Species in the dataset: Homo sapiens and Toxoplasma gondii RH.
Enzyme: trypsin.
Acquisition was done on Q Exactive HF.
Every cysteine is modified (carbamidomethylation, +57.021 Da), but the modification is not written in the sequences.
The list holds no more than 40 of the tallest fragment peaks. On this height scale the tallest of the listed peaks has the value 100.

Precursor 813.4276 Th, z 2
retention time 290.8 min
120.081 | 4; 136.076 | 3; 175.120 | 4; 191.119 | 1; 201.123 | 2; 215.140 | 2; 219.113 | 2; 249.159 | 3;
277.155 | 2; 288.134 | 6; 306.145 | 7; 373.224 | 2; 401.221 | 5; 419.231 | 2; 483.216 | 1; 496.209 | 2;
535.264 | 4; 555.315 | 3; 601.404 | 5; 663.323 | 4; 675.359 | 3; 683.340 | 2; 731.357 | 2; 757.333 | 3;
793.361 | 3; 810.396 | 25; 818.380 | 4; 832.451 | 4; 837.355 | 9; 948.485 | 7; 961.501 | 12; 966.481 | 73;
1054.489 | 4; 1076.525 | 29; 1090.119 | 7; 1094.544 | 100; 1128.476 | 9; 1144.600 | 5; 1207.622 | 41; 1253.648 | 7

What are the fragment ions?
F immonium = 120.081; y1 = 175.120; a2 = 191.119; internal SL = 201.123; b2 = 219.113; b3-H2O = 288.134; b3 = 306.145; b4-H2O = 401.221; b4 = 419.231; y4 = 535.264; y5 = 663.323; y6-NH3 = 793.361; y6 = 810.396; y8-H2O = 948.485; y8 = 966.481; y9-H2O = 1076.525; y9 = 1094.544; y10 = 1207.622

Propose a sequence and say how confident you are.
#1 AFSLIQGVFQCISR (prob. 99%)

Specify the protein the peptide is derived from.
Uncharacterized protein (BN1205_070670, B9QLU5, Toxoplasma gondii), residues 172 to 185.

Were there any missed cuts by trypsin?
None were missed.